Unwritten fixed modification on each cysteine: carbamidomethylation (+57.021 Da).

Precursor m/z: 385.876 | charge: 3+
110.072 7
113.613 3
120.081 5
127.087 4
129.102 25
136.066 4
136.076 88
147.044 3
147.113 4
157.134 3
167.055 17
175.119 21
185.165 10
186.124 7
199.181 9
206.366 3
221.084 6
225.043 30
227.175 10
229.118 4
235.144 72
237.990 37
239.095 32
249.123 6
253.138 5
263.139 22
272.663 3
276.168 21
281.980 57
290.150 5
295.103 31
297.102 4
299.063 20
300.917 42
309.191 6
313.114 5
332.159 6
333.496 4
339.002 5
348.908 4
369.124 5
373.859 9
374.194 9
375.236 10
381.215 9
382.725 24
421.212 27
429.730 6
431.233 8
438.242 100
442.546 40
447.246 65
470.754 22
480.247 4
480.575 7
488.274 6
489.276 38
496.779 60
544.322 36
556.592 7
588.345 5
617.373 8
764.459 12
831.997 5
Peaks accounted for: 120.081 (Imm-F) | 136.076 (Imm-Y) | 175.119 (y1) | 229.118 (int VE) | 235.144 (a2) | 263.139 (b2) | 276.168 (y2) | 309.191 (y5 2+) | 375.236 (y3) | 382.725 (y6 2+) | 438.242 (y7-H2O 2+) | 447.246 (y7 2+) | 489.276 (y4) | 496.779 (y8 2+) | 617.373 (y5)
Peptide: YVEFKNVTR (0.99)
Formula: C53H82N14O15
Calculated mass: 1154.6084 Da
Bonds covered: 8 of 8
Protein match: Rab proteins geranylgeranyltransferase component A 2 (CHML, P26374)
Protein positions: 256-264
Precursor neutral mass: 1154.606 Da

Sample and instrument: Taxon: Homo sapiens. Proteins were cut into peptides with trypsin. The peptide ions were fragmented by HCD.